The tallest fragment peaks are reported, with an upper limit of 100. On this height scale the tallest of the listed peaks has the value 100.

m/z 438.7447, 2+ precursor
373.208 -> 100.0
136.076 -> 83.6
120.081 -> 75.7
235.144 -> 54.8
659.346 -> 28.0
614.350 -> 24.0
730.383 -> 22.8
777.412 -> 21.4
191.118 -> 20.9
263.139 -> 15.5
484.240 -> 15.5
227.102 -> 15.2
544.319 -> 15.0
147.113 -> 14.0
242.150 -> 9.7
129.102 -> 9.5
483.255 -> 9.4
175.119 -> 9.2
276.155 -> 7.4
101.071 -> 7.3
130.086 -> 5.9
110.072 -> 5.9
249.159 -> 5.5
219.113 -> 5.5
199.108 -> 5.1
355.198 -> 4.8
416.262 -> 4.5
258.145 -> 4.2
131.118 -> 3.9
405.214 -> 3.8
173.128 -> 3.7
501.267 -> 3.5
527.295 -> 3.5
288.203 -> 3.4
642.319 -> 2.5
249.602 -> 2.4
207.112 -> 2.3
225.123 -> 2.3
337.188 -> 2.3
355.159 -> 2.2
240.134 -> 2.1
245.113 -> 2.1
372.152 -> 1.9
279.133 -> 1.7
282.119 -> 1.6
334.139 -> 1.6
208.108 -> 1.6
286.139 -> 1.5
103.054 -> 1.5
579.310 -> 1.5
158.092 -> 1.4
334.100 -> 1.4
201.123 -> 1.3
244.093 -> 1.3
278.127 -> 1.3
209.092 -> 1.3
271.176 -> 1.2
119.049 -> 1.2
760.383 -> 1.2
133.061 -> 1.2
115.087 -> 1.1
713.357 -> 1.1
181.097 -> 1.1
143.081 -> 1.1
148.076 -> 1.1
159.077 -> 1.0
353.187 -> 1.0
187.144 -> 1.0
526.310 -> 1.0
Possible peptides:
  VYLQPEK	confident, 99%
Mass error: -0.5 ppm | Bonds covered: 6 of 6 | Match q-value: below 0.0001 | Precursor neutral mass: 875.475 Da | Residues whose order the peaks leave open: none
Interpreted peaks:
y1	147.113
y2	276.155
y3	373.208
y4	501.267
y5	614.350
y6	777.412
b2	263.139
b6	730.383
y1-H2O	129.102
y1-NH3	130.086
y2-H2O	258.145
y3-H2O	355.198
y4-H2O	483.255
y4-NH3	484.240
y6-NH3	760.383
a2	235.144
internal-PE-CO	199.108
internal-PE-H2O	209.092
internal-PE	227.102
internal-LQ	242.150
internal-QPE	355.159
internal-YLQ	405.214
imm(Q)	101.071
imm(Y)	136.076

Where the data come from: Source organism: Drosophila melanogaster. The sample was digested using trypsin. Spectra from Q Exactive, fragmentation method HCD.